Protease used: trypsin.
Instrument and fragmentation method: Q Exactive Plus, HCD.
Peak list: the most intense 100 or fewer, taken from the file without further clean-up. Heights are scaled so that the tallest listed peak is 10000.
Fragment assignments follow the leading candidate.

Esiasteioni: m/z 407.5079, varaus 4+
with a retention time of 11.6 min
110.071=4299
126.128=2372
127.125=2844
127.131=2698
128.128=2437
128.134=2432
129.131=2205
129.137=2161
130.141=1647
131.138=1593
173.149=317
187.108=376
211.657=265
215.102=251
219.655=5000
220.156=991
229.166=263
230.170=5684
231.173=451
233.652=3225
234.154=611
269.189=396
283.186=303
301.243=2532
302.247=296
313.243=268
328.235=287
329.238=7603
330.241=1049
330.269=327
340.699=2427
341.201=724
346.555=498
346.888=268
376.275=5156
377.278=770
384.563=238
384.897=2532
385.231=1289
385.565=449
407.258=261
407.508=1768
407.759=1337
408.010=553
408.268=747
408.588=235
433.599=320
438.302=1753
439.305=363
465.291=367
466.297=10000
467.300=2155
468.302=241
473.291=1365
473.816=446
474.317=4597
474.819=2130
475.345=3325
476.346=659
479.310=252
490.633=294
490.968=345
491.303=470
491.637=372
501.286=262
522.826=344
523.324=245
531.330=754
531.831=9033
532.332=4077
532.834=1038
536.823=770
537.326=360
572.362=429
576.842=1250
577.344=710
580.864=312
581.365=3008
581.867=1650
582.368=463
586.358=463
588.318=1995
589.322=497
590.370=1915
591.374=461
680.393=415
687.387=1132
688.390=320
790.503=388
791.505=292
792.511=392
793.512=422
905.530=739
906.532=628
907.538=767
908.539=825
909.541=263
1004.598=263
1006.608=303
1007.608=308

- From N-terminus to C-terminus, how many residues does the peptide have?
  8 residues.

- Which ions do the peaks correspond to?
  imm(H) = 110.071, tag reporter = 126.128, tag reporter = 127.125, tag reporter = 127.131, tag reporter = 128.128, tag reporter = 128.134, tag reporter = 129.131, tag reporter = 129.137, tag reporter = 130.141, tag reporter = 131.138, internal-VD-CO = 187.108, internal-VD = 215.102, cleaved tag = 230.170, cleaved tag iso1 = 231.173, b2(2+) = 233.652, b2(2+) iso1 = 234.154, b3(2+) = 283.186, a1 = 301.243, a1 iso1 = 302.247, b1 = 329.238, b1 iso1 = 330.241, b4(2+) = 340.699, b4(2+) iso1 = 341.201, b5(3+) = 346.555, b5(3+) iso1 = 346.888, y1 = 376.275, y1 iso1 = 377.278, b6(3+) = 384.897, b6(3+) iso1 = 385.231, b6(3+) iso2 = 385.565, p(4+) = 407.508, p(4+) iso1 = 407.759, p(4+) iso2 = 408.010, y7(3+) = 433.599, a2 = 438.302, a2 iso1 = 439.305, b2 = 466.297, b2 iso1 = 467.300, b2 iso2 = 468.302, internal-DK(+229.16) = 473.291, y4(2+) = 474.317, y4(2+) iso1 = 474.819, y2 = 475.345, y2 iso1 = 476.346, y5-H2O(2+) = 522.826, y5-H2O(2+) iso1 = 523.324, y5(2+) = 531.831, y5(2+) iso1 = 532.332, y5(2+) iso2 = 532.834, y3-H2O = 572.362, b6(2+) = 576.842, b6(2+) iso1 = 577.344, y6(2+) = 581.365, y6(2+) iso1 = 581.867, y6(2+) iso2 = 582.368, internal-DK(+229.16)D = 588.318, internal-DK(+229.16)D iso1 = 589.322, y3 = 590.370, y3 iso1 = 591.374, b4 = 680.393, internal-VDK(+229.16)D = 687.387, internal-VDK(+229.16)D iso1 = 688.390

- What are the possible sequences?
  (+229.16)-VHVDK(+229.16)DVK(+229.16) (almost certain)